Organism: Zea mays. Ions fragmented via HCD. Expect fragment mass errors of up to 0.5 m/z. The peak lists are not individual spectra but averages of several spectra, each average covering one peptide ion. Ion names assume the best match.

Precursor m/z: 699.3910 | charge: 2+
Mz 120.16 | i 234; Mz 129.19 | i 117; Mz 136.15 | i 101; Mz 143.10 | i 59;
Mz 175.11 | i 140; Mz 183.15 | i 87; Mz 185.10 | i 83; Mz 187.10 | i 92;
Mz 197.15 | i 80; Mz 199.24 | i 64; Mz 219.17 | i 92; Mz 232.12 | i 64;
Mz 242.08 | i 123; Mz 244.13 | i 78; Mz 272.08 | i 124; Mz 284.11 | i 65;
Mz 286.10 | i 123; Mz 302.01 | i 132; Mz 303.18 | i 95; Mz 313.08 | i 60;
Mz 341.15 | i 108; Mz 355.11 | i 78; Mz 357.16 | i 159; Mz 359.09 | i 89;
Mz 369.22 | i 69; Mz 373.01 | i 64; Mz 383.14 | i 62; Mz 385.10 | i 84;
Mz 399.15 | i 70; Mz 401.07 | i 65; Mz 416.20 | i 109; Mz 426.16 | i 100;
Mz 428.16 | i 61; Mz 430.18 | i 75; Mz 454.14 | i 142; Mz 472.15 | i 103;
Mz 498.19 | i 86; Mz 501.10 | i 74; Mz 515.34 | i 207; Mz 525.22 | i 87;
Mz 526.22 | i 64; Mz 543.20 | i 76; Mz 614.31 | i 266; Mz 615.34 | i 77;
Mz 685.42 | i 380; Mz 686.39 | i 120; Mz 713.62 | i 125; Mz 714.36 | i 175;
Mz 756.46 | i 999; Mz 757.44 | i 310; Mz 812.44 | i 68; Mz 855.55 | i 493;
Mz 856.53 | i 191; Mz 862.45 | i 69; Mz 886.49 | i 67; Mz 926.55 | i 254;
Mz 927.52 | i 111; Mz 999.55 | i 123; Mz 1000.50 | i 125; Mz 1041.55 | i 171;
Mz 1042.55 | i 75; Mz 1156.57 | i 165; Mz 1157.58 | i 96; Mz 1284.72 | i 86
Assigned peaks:
a2: 143.10
y1: 175.11
y2: 232.12
b3: 242.08
y3-17: 286.10
y3: 303.18
b4: 357.16
y4-17: 399.15
y4: 416.20
y9^2: 428.16
b5-18: 454.14
b5: 472.15
y5-17: 498.19
y5: 515.34
b6-18: 525.22
b6: 543.20
y6 or y13^2: 614.31
y7: 685.42
y7+i: 686.39
y8: 756.46
y8+i: 757.44
y9: 855.55
y9+i: 856.53
y10: 926.55
y10+i: 927.52
y11: 1041.55
y11+i: 1042.55
y12: 1156.57
y12+i: 1157.58
y14: 1284.72
Sequences that fit:
* LGADDAVAAVVLAGR (confidence 99%)
Modifications: none
Calculated monoisotopic mass: 1396.7674 Da
Intensity explained: 63%
Cleavages seen: 12 of 14
Residues whose order the peaks leave open: G2-A3, A9-V10